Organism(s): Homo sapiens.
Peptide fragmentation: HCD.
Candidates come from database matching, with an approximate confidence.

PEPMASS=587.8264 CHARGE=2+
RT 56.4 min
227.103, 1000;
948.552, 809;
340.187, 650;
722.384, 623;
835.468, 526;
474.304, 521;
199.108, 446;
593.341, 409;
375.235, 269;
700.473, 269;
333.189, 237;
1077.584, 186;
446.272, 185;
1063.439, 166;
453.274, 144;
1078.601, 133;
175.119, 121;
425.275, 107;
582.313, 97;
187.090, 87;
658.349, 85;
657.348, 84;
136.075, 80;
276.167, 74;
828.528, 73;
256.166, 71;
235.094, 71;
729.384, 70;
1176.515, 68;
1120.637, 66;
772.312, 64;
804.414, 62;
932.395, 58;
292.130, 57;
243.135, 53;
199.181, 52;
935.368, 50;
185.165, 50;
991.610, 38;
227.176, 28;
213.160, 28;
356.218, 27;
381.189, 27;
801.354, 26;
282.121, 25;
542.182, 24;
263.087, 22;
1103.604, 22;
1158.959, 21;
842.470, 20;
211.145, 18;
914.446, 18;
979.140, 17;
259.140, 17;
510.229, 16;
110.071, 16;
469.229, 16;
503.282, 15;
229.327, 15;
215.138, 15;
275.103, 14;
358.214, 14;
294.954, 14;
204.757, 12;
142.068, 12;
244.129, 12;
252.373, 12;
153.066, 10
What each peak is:
b2 227.103
y8 948.552
b3 340.187
y6 722.384
y7 835.468
a2 199.108
y5 593.341
y3 333.189
y4 446.272
b4 453.274
y1 175.119
a4 425.275
b5 582.313
y2 276.167
b6 729.384
internal-EL 243.135
internal-LL-CO 199.181
internal-LL 227.176
internal-ELL 356.218
b7 842.470
y2-NH3 259.140
internal-EL-CO 215.138
Best hit: PELLEFLGTR
P(correct): 0.99
Lower-ranked matches: none in contention
Mods: none
Theoretical neutral mass: 1173.6394 Da
Precursor mass error: -1.0 ppm
Explained intensity: 65%
Protein match: HCLS1-binding protein 3 (HS1BP3, Q53T59)
Residues: 129-138
Measured neutral mass: 1173.638 Da
Order taken from the database: P1-E2